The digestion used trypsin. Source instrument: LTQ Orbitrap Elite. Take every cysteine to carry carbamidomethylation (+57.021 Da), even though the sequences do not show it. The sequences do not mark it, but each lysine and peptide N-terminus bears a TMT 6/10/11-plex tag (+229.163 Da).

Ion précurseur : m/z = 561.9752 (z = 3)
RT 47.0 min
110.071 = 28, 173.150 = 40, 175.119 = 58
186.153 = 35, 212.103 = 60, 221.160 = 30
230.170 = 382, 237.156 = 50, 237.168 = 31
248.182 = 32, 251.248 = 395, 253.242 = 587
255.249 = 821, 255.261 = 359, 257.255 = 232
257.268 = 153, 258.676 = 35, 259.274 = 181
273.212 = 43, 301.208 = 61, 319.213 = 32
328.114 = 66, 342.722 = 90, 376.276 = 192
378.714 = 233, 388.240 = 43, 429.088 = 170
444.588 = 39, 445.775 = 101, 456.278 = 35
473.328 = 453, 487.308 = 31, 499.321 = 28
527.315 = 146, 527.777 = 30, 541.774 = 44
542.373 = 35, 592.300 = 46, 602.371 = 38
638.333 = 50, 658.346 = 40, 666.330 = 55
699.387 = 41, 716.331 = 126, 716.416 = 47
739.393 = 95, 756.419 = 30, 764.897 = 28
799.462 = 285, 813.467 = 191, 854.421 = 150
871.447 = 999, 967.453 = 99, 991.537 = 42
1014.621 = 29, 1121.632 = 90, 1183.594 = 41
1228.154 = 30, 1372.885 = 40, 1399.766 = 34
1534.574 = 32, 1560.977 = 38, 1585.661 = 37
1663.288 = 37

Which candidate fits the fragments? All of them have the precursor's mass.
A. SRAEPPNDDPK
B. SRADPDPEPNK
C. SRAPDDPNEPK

C fits best.

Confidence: secure
Fragment matches: cleaved tag 230.170, b2^2 237.156, y2^2 237.168, internal PDD 328.114, y1 376.276, b5^2 378.714, b2-NH3 456.278, y2 473.328, b3-NH3 527.315, b8^2 541.774, y3 602.371, y4-NH3 699.387, y4 716.416, b5-NH3 739.393, b5 756.419, y5 813.467, b6-NH3 854.421, b6 871.447